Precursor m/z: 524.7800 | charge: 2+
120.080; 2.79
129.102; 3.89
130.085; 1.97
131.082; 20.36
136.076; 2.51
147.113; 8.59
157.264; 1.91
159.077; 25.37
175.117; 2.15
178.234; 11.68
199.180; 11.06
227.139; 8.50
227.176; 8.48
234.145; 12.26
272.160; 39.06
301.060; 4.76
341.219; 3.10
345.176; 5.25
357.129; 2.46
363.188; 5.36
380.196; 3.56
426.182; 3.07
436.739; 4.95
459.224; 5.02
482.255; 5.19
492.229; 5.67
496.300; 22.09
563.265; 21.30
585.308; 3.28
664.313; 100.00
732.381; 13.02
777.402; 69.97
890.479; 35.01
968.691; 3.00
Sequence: SALLTAEESK
Reliability: confident, 99%
Other candidates: none
Modified residues: none
Molecular formula: C44H77N11O18
Precursor mass error: +0.6 ppm
Share of listed intensity explained: 80%
Bonds covered: 8 of 9
Neutral mass: 1047.545 Da
Order taken from the database: S1-A2
Peak annotations:
ion	m/z
y6	664.313
y7	777.402
b3	272.160
y8	890.479
b2	159.077
y5	563.265
a2	131.082
y2	234.145
LL-CO internal	199.180
y1	147.113
LL internal	227.176
y4	492.229
y3	363.188
y3-H2O	345.176
y8-H2O^2+	436.739
y1-H2O	129.102
y7-H2O^2+	380.196
y1-NH3	130.085

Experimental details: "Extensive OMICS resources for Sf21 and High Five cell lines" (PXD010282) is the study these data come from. Organisms in this study: Spodoptera frugiperda and Trichoplusia ni. Sample details: strain: High Five; material: cells; extract: tryptic peptides, high pH reversed-phase prefractionated; method: MaxQuant Andromeda peak list, HCD FTMS. Protease: trypsin. Processing: isotope clusters collapsed and converted to charge 1; other peaks left as measured.